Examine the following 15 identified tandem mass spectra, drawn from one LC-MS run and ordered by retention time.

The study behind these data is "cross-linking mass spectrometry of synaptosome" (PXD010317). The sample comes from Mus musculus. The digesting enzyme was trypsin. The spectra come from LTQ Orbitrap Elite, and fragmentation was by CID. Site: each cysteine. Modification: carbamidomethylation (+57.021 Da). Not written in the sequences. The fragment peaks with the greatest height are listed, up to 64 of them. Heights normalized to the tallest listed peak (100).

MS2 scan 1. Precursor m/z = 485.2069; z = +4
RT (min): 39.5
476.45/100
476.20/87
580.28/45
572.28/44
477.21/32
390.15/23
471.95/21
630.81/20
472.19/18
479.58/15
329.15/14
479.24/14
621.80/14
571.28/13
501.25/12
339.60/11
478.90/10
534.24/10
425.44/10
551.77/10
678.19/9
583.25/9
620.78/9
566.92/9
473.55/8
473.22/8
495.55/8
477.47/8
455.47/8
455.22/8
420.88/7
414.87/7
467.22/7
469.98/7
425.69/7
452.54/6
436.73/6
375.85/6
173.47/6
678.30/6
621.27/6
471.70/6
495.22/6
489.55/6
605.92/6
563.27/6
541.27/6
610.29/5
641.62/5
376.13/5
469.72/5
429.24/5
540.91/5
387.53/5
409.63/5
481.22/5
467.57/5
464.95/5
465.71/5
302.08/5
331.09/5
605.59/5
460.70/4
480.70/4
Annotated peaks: 436.73 (y7(2+)) | 501.25 (y8(2+) +E) | 551.77 (y9(2+) +T) | 580.28 (y10(2+) +G) | 630.81 (y11(2+) +T) | 420.88 (y11(3+)) | 571.28 (y10-18(2+)) | 621.80 (y11-18(2+)) | 302.08 (b3-18) | 480.70 (p-18(4+))
Candidate: DGM[+15.9949]DNETGTESMVSHRR
Confidence in the match: 0.90

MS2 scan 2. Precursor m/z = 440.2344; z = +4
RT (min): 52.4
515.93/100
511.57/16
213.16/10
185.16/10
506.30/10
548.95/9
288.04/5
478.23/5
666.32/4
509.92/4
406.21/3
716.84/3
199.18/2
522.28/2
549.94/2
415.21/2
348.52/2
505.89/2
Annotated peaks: 406.21 (y11(3+)) | 666.32 (y12(2+) +D) | 716.84 (y13(2+) +T) | 478.23 (y13(3+)) | 515.93 (y14(3+) +I) | 548.95 (y15(3+) +V) | 213.16 (b2 +IV) | 185.16 (a2)
Candidate: IVITDTGRPHSEAAYK
Confidence in the match: 0.90

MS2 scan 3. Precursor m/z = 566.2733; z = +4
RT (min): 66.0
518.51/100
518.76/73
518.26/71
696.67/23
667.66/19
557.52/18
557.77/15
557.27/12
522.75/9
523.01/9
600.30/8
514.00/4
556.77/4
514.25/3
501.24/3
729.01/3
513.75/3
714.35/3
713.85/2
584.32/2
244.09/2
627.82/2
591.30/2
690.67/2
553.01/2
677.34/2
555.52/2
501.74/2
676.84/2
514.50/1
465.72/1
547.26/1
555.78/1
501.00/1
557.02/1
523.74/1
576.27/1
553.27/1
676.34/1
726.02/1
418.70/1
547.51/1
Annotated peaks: 627.82 (y12(2+)) | 713.85 (y14(2+) +GD) | 667.66 (y19(3+)) | 501.00 (y19(4+)) | 696.67 (y20(3+) +S) | 418.70 (b8(2+)) | 676.34 (y13-18(2+)) | 244.09 (b3-18) | 676.84 (y13-18(2+) 13C) | 677.34 (y13-18(2+) 13C2) | 714.35 (y14(2+) 13C)
Candidate: SSSPSRFSGDSPIHGSASTLER
Confidence in the match: 0.90

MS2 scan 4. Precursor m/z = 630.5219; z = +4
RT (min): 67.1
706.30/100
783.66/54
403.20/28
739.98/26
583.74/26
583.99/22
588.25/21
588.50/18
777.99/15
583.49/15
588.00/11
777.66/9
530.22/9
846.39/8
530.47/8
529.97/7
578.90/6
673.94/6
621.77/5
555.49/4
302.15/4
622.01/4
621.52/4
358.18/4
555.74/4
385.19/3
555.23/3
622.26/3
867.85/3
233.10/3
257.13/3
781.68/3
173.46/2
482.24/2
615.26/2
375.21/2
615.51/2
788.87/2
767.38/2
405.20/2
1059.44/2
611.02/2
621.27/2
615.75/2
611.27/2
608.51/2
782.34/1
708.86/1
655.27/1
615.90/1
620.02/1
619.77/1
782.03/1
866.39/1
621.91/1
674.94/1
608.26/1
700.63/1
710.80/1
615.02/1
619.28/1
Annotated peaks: 710.80 (y12(2+)) | 867.85 (y15(2+) +PGC) | 578.90 (y15(3+)) | 621.91 (y16(3+) +E) | 673.94 (y18(3+) +GV) | 706.30 (y19(3+) +P) | 739.98 (y20(3+) +T) | 555.23 (y20(4+)) | 783.66 (y21(3+) +M) | 588.00 (y21(4+)) | 302.15 (b3 +AVM) | 403.20 (b4 +T) | 385.19 (b4-18) | 482.24 (b5-18) | 767.38 (b8-18) | 375.21 (a4) | 233.10 (MT internal) | 555.49 (y20(4+) 13C) | 555.74 (y20(4+) 13C2) | 588.25 (y21(4+) 13C) | 588.50 (y21(4+) 13C2)
Candidate: AVMTPGVEPGCSGHCSSYGHLCR
Confidence in the match: 0.90

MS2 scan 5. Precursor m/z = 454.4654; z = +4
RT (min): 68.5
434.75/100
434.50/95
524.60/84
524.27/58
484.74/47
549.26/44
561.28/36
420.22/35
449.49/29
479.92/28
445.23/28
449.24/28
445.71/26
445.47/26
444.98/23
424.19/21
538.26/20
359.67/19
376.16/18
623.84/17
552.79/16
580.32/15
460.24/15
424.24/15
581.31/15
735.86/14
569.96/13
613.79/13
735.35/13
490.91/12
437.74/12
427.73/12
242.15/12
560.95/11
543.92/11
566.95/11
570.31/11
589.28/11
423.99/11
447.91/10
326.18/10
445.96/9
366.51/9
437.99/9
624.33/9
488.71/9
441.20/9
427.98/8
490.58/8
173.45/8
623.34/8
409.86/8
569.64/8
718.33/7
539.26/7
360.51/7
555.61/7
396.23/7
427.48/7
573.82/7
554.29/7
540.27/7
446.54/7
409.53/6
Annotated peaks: 420.22 (y7(2+)) | 484.74 (y8(2+) +E) | 549.26 (y9(2+) +E) | 366.51 (y9(3+)) | 613.79 (y10(2+) +E) | 409.53 (y10(3+)) | 460.24 (b4) | 589.28 (b5 +E) | 718.33 (b6 +E) | 359.67 (b6(2+)) | 424.19 (b7(2+) +E) | 488.71 (b8(2+) +E) | 409.86 (y10(3+) 13C)
Candidate: KTTEEEEEDELHIGR
Confidence in the match: 0.90

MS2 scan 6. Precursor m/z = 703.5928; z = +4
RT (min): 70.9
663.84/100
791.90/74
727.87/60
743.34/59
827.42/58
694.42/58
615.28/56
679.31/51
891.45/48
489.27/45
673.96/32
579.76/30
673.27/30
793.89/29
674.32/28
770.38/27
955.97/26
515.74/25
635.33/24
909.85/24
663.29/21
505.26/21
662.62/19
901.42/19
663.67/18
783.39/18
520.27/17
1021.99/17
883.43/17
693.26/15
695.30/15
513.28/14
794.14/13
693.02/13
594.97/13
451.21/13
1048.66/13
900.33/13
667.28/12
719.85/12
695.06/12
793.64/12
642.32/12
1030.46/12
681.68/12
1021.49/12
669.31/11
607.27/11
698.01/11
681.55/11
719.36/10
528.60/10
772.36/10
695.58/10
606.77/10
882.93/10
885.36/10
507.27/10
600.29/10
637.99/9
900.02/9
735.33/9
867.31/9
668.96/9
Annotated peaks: 507.27 (y9(2+)) | 635.33 (y12(2+) +GQA) | 663.84 (y13(2+) +G) | 727.87 (y14(2+) +Q) | 791.90 (y15(2+) +Q) | 827.42 (y16(2+) +A) | 891.45 (y17(2+) +Q) | 955.97 (y18(2+) +E) | 1021.49 (y19(2+) +M) | 513.28 (b4) | 642.32 (b5 +E) | 770.38 (b6 +Q) | 901.42 (b7 +M) | 451.21 (b7(2+)) | 1030.46 (b8 +E) | 515.74 (b8(2+)) | 579.76 (b9(2+) +Q) | 615.28 (b10(2+) +A) | 679.31 (b11(2+) +Q) | 743.34 (b12(2+) +Q) | 719.36 (y14-17(2+)) | 783.39 (y15-17(2+)) | 882.93 (y17-17(2+)) | 606.77 (b10-17(2+)) | 719.85 (y14-17(2+) 13C) | 883.43 (y17-17(2+) 13C) | 1021.99 (y19(2+) 13C)
Candidate: RDLQEQMEQAQQGGQAGPGQEELRK
Confidence in the match: 0.90

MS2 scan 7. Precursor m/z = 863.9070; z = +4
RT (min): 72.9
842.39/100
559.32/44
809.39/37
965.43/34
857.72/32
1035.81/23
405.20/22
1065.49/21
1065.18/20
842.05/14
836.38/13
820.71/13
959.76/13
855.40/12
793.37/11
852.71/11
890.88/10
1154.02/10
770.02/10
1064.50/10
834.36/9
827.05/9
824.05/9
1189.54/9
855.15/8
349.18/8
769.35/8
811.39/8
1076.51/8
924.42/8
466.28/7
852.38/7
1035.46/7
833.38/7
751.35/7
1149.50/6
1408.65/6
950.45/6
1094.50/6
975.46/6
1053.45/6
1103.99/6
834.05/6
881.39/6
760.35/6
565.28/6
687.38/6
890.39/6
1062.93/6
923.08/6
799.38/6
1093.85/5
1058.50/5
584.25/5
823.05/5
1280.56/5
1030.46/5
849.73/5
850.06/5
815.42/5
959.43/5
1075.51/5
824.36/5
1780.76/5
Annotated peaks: 349.18 (y3 +SSR) | 559.32 (y5 +PL) | 687.38 (y6 +Q) | 815.42 (y7 +Q) | 975.46 (y8 +C) | 1076.51 (y9 +T) | 950.45 (b18(2+)) | 1103.99 (b21(2+) +YSG) | 769.35 (b22(3+) +V) | 965.43 (b27(3+)) | 1035.46 (b29(3+) +PL) | 1064.50 (b30(3+) +S) | 1058.50 (y9-18) | 565.28 (y10-18(2+)) | 1280.56 (b12-18) | 834.36 (b16-17(2+))
Candidate: GREGLPSCGNRNEVTGTNYSGVATCQQPLSSR
Confidence in the match: 0.90

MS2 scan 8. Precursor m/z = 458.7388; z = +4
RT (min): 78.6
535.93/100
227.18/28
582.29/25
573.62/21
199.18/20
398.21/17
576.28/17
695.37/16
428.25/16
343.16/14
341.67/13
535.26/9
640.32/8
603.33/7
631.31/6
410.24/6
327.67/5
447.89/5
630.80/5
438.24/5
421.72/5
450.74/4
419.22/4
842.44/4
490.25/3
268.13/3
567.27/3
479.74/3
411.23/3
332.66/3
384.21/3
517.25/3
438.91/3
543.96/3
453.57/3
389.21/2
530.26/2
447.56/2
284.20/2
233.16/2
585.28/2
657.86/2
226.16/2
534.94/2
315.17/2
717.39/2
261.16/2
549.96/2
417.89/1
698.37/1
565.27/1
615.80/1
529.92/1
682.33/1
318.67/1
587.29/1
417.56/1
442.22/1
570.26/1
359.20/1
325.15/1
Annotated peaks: 419.22 (y4) | 582.29 (y5 +Y) | 695.37 (y6 +L) | 842.44 (y7 +F) | 421.72 (y7(2+)) | 490.25 (y8(2+) +H) | 576.28 (y10(2+) +GD) | 640.32 (y11(2+) +K) | 535.93 (y15(3+)) | 573.62 (y16(3+) +L) | 227.18 (b2 +IL) | 284.20 (b3 +G) | 417.56 (b12(3+)) | 565.27 (y5-17) | 567.27 (y10-18(2+)) | 438.24 (b5-18) | 199.18 (a2) | 226.16 (PK internal) | 233.16 (FL-28 internal) | 261.16 (FL internal) | 343.16 (LGGD internal) | 535.26 (PKGDH internal) | 682.33 (PKGDHF internal) | 417.89 (b12(3+) 13C)
Candidate: ILGGDPKGDHFLYTNGK
Confidence in the match: 0.99

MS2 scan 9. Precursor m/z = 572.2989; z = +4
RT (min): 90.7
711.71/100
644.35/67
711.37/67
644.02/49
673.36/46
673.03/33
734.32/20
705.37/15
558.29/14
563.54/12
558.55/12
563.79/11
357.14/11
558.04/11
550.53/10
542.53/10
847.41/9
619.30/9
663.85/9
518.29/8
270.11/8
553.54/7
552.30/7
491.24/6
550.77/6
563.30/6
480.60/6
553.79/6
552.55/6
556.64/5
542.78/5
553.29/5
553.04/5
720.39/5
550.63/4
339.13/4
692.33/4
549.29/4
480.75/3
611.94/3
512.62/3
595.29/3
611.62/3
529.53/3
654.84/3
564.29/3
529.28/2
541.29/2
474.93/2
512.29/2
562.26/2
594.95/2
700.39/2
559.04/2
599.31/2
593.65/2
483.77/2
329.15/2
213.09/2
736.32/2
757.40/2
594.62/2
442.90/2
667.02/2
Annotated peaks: 491.24 (y4) | 619.30 (y5 +Q) | 734.32 (y6 +D) | 847.41 (y7 +I) | 480.75 (y8(2+) +L) | 644.02 (y16(3+)) | 673.03 (y17(3+) +S) | 711.37 (y18(3+) +D) | 558.04 (y19(4+) +P) | 270.11 (b3 +GPD) | 357.14 (b4 +S) | 663.85 (b12(2+)) | 442.90 (b12(3+)) | 720.39 (b13(2+) +L) | 480.60 (b13(3+)) | 518.29 (b14(3+) +I) | 556.64 (b15(3+) +D) | 339.13 (b4-18) | 654.84 (b12-18(2+)) | 329.15 (a4) | 558.29 (y19(4+) 13C) | 558.55 (y19(4+) 13C2) | 644.35 (y16(3+) 13C) | 673.36 (y17(3+) 13C) | 711.71 (y18(3+) 13C)
Candidate: GPDSPLLQRPQHLIDQGQMR
Confidence in the match: 0.90

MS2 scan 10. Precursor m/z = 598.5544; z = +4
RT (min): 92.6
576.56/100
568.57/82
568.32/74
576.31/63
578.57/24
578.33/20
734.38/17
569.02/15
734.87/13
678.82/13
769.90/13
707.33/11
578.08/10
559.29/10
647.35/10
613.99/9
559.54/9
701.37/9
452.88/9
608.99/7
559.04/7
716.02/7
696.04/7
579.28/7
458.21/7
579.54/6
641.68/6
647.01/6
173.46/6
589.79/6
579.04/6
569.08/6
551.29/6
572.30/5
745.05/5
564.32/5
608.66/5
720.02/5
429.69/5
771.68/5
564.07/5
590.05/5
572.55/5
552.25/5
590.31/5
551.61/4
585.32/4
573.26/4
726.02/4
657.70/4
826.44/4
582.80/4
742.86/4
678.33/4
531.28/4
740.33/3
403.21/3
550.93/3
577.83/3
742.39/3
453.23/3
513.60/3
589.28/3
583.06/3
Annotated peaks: 734.38 (y13(2+)) | 769.90 (y14(2+) +A) | 513.60 (y14(3+)) | 826.44 (y15(2+) +L) | 551.29 (y15(3+)) | 608.66 (y17(3+) +AT) | 641.68 (y18(3+) +V) | 696.04 (y19(3+) +Y) | 745.05 (y20(3+) +M[+15.9949]) | 740.33 (b7) | 608.99 (y17(3+) 13C)
Candidate: TGM[+15.9949]YVATLAGSQSPKPLMVHMR
Confidence in the match: 0.90

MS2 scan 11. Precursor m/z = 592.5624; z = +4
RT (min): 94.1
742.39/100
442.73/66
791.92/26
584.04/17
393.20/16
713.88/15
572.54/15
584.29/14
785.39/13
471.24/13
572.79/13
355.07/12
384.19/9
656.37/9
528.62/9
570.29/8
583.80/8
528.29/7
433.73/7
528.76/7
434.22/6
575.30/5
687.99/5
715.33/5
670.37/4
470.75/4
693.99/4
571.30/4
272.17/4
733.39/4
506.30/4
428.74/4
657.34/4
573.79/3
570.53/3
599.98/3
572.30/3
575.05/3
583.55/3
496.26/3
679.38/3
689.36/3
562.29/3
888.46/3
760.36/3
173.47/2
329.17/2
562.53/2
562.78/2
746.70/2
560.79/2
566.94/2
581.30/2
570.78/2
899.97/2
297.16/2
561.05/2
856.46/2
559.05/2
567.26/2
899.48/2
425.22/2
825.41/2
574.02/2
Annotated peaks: 656.37 (y12(2+)) | 713.88 (y13(2+) +D) | 742.39 (y14(2+) +G) | 791.92 (y15(2+) +V) | 528.29 (y15(3+)) | 599.98 (y17(3+) +SQ) | 329.17 (b6(2+)) | 785.39 (b7 +Q) | 393.20 (b7(2+)) | 442.73 (b8(2+) +V) | 471.24 (b9(2+) +G) | 528.76 (b10(2+) +D) | 733.39 (y14-18(2+)) | 384.19 (b7-18(2+)) | 433.73 (b8-18(2+)) | 528.62 (y15(3+) 13C)
Candidate: RPSTQSQVGDGDGDLIRIEVPK
Confidence in the match: 0.90

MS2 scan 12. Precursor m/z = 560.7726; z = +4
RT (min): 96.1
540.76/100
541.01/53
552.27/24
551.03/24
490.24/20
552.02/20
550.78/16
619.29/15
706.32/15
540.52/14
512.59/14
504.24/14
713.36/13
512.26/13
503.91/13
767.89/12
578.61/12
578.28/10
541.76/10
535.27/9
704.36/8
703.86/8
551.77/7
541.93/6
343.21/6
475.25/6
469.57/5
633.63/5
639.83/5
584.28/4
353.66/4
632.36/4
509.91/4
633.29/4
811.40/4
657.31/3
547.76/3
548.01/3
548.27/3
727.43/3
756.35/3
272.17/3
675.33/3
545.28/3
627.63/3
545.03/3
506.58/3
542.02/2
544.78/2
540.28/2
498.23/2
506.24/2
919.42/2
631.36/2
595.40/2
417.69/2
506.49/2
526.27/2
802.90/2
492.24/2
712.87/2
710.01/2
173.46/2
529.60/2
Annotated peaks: 272.17 (y2 +PR) | 343.21 (y3 +A) | 490.24 (y4 +M[+15.9949]) | 619.29 (y5 +E) | 706.32 (y6 +S) | 353.66 (y6(2+)) | 417.69 (y7(2+) +Q) | 509.91 (y13(3+)) | 713.36 (b6) | 475.25 (b8(2+) +VH) | 639.83 (b11(2+) +SLE) | 703.86 (b12(2+) +Q) | 469.57 (b12(3+)) | 767.89 (b13(2+) +Q) | 512.26 (b13(3+)) | 811.40 (b14(2+) +S) | 584.28 (b15(3+) +E) | 544.78 (p-64(4+)) | 512.59 (b13(3+) 13C) | 545.03 (p-64(4+) 13C) | 545.28 (p-64(4+) 13C2) | 704.36 (b12(2+) 13C)
Candidate: VTHLFDVHSLEQQSEM[+15.9949]APR
Confidence in the match: 0.99

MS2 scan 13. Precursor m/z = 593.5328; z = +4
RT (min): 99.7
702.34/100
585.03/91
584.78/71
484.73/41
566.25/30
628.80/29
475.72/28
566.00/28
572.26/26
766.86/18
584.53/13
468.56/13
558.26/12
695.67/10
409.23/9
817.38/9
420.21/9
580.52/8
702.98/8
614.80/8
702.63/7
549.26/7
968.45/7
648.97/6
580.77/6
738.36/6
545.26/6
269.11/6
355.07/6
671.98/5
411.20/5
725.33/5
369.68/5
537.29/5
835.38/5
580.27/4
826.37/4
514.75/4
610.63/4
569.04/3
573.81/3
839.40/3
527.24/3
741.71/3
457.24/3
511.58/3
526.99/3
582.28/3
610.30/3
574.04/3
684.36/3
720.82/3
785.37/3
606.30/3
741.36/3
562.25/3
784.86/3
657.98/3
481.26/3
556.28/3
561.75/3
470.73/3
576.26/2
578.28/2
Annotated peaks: 409.23 (y3 +PHR) | 537.29 (y4 +Q) | 684.36 (y5 +F) | 457.24 (y7(2+) +QT) | 514.75 (y8(2+) +D) | 572.26 (y9(2+) +D) | 628.80 (y10(2+) +I) | 702.34 (y11(2+) +F) | 468.56 (y11(3+)) | 766.86 (y12(2+) +E) | 511.58 (y12(3+)) | 817.38 (y13(2+) +T) | 545.26 (y13(3+)) | 269.11 (b2 +MH) | 481.26 (b4 +IV) | 610.30 (b5 +E) | 738.36 (b6 +Q) | 369.68 (b6(2+)) | 839.40 (b7 +T) | 420.21 (b7(2+)) | 968.45 (b8 +E) | 484.73 (b8(2+)) | 558.26 (b9(2+) +F) | 614.80 (b10(2+) +I) | 411.20 (b7-18(2+)) | 475.72 (b8-18(2+)) | 549.26 (b9-18(2+)) | 606.30 (b10-17(2+)) | 720.82 (b12-18(2+)) | 784.86 (b13-18(2+)) | 835.38 (b14-18(2+))
Candidate: MHIVEQTEFIDDQTFQPHR
Confidence in the match: 0.99

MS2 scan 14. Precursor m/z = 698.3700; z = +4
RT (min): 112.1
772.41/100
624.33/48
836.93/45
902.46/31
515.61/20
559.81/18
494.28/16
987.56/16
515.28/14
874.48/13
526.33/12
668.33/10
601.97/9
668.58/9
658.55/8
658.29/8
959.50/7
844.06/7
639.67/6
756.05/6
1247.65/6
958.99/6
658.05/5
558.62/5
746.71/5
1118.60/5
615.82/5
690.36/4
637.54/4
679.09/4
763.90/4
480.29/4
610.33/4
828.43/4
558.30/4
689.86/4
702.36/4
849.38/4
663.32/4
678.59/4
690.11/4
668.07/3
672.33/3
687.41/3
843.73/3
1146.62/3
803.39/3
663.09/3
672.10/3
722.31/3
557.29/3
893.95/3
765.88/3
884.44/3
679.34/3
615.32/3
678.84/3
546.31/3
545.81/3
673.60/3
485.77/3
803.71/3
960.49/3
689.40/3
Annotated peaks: 772.41 (y13(2+)) | 515.28 (y13(3+)) | 836.93 (y14(2+) +E) | 558.30 (y14(3+)) | 902.46 (y15(2+) +M) | 601.97 (y15(3+)) | 958.99 (y16(2+) +L) | 639.67 (y16(3+)) | 526.33 (b5) | 689.40 (b6 +Y) | 874.48 (b8 +GQ) | 987.56 (b9 +L) | 494.28 (b9(2+)) | 1118.60 (b10 +M) | 559.81 (b10(2+)) | 1247.65 (b11 +E) | 624.33 (b11(2+)) | 763.90 (y13-17(2+)) | 828.43 (y14-17(2+)) | 893.95 (y15-17(2+)) | 485.77 (b9-17(2+)) | 615.32 (b11-18(2+)) | 615.82 (b11-17(2+)) | 515.61 (y13(3+) 13C) | 959.50 (y16(2+) 13C)
Candidate: KGQLVYGQLMEPVNRENFTQTLPK
Confidence in the match: 0.90

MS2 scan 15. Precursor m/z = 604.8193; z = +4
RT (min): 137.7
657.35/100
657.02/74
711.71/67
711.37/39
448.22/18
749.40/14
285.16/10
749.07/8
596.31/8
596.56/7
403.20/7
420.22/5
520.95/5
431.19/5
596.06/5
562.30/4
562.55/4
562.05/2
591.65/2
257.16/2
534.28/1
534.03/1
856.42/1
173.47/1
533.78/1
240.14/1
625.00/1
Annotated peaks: 657.35 (y5) | 520.95 (y13(3+)) | 591.65 (y15(3+) +PD) | 657.02 (y17(3+) +PV) | 711.37 (y18(3+) +Y) | 533.78 (y18(4+)) | 749.07 (y19(3+) +I) | 562.05 (y19(4+)) | 285.16 (b3 +GNI) | 448.22 (b4 +Y) | 856.42 (b8) | 431.19 (b4-17) | 257.16 (a3) | 420.22 (a4) | 534.03 (y18(4+) 13C) | 534.28 (y18(4+) 13C2) | 562.30 (y19(4+) 13C) | 562.55 (y19(4+) 13C2) | 711.71 (y18(3+) 13C) | 749.40 (y19(3+) 13C)
Candidate: GNIYPVPDSRFPFLGVHFTPR
Confidence in the match: 0.90